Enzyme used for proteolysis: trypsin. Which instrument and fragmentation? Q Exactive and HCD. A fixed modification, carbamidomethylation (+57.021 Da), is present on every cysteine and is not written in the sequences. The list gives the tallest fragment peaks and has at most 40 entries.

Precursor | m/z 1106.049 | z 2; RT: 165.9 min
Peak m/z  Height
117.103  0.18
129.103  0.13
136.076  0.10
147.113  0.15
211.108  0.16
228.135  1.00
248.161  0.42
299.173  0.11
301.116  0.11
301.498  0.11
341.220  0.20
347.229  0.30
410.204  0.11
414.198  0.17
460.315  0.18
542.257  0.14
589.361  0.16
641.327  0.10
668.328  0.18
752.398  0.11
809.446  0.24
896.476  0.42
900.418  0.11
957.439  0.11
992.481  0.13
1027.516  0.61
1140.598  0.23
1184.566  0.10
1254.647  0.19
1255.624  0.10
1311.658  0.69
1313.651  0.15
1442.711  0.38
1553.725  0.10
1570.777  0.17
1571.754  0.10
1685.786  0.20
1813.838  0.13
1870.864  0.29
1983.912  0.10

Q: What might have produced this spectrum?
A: VQLGGADQMGNIMSGYELVTK
Confidence: 90%

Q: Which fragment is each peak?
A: 147.113 is y1+; 248.161 is y2+; 347.229 is y3+; 460.315 is y4+; 589.361 is y5+; 809.446 is y7+; 896.476 is y8+; 1027.516 is y9+; 1140.598 is y10+; 1254.647 is y11+; 1311.658 is y12+; 1442.711 is y13+; 1570.777 is y14+; 1685.786 is y15+; 1813.838 is y17+; 1870.864 is y18+; 1983.912 is y19+; 992.481 is y19++; 228.135 is b2+; 341.220 is b3+; 641.327 is b7+; 900.418 is b9+; 957.439 is b10+; 1184.566 is b12+; 129.103 is y1-H2O+; 1553.725 is y14-NH3+; 211.108 is b2-NH3+; 299.173 is internal QLG; 301.116 is internal GGAD; 136.076 is immonium Y

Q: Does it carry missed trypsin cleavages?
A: None.

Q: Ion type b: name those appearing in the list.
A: b2, b3, b7, b9, b10 and b12.

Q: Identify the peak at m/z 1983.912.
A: m/z 1983.912 = y19+; the last 19 residues (LGGADQMGNIMSGYELVTK), charge 1+.

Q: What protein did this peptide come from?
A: Tyrosine--tRNA ligase (YARS2, A0A8V0YBV3, Gallus gallus), residues 247 to 267.